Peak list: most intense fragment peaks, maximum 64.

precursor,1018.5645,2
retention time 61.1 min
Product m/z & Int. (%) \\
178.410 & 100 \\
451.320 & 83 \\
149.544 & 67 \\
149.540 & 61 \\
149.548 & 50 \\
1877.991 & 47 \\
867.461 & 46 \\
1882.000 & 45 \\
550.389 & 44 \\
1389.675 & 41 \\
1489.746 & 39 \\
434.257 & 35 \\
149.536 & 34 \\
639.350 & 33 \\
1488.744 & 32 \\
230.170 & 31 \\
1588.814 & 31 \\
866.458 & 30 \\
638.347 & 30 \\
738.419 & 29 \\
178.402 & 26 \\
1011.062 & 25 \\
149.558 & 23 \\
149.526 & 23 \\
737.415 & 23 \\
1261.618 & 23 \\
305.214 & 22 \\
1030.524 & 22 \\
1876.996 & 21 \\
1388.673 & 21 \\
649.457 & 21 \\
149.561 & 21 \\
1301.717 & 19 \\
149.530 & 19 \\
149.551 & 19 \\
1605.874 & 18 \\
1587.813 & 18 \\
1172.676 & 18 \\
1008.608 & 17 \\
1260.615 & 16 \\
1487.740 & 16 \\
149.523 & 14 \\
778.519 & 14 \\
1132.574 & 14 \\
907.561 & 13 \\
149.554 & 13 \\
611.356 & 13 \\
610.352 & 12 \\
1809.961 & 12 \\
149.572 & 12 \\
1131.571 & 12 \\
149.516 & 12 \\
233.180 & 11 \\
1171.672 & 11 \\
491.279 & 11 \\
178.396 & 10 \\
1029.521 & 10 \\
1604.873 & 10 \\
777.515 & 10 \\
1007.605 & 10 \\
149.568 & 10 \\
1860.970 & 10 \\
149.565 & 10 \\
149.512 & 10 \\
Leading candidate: (+304.21)-EGFVEYTEQVVK(+304.21) (prob. 99%)
Modified residues: a TMTpro tag on the N-terminus and a TMTpro tag on K12; Formula: C81[13C]14H148N16[15N]4O28; Calculated mass: 2035.1123 Da; Error: +1.1 ppm; Explained intensity: 21%; Bond coverage: 10 of 11; Neutral mass: 2035.114 Da
Peak annotations:
* 305.214 = cleaved tag
* 434.257 = b1
* 451.320 = y1
* 491.279 = b2
* 550.389 = y2
* 610.352 = a3
* 638.347 = b3
* 649.457 = y3
* 737.415 = b4
* 777.515 = y4
* 866.458 = b5
* 1007.605 = y6
* 1029.521 = b6

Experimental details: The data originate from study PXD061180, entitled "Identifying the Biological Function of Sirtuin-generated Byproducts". Source organism: Homo sapiens. Sample details: strain: HCT116; material: cell lysate; extract: soluble fraction after 48-58 °C heat gradient; multiplexed treatments: water control, O-acetyl-ADP-ribose, ADP-ribose, nicotinamide, NAD, AMP (1 mM each). The protease here was trypsin. The instrument was Orbitrap Fusion Lumos, and the fragmentation method was HCD.